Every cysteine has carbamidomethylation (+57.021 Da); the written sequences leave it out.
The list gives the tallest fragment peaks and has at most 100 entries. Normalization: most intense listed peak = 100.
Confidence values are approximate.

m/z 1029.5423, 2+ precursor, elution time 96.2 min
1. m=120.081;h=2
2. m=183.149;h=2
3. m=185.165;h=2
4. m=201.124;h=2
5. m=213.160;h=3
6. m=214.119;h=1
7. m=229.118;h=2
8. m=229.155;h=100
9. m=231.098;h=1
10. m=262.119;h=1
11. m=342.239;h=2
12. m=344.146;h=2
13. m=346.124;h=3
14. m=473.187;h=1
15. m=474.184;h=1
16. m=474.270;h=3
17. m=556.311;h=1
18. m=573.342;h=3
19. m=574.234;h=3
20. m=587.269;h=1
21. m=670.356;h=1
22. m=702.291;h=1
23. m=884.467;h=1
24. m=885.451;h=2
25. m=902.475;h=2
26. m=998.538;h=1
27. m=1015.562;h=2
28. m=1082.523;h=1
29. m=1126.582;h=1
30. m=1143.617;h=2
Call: VLFNVNSQLQTEDIDIPL
Conf.: probable, 90%
Modified residues: none | Calculated monoisotopic mass: 2057.0681 Da | Share of listed intensity explained: 95% | Cleavages seen: 8 of 17 | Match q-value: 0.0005 | Protein match: F-ATPase gamma subunit (Mp_5g19870, A0AAF6BK76) | Residues: 112-129 | Organism: Marchantia polymorpha | Measured neutral mass: 2057.070 Da
Annotation:
mz,ion
120.081,F immonium
185.165,a2
201.124,internal-DI-CO
213.160,b2
214.119,internal-NV
229.118,internal-DI
229.155,y2
231.098,internal-TE
262.119,internal-FN
342.239,y3
344.146,internal-DID
346.124,internal-TED
473.187,internal-EDID
474.184,internal-QTED
474.270,b4
556.311,b5-NH3
573.342,b5
670.356,b6-NH3
884.467,b8-H2O
885.451,b8-NH3
902.475,b8
998.538,b9-NH3
1015.562,b9
1126.582,b10-NH3
1143.617,b10

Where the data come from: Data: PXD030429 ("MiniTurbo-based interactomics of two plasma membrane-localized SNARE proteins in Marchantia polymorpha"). Species of origin: Marchantia polymorpha. The proteins were cleaved with trypsin. Spectra from Q Exactive, fragmentation method HCD.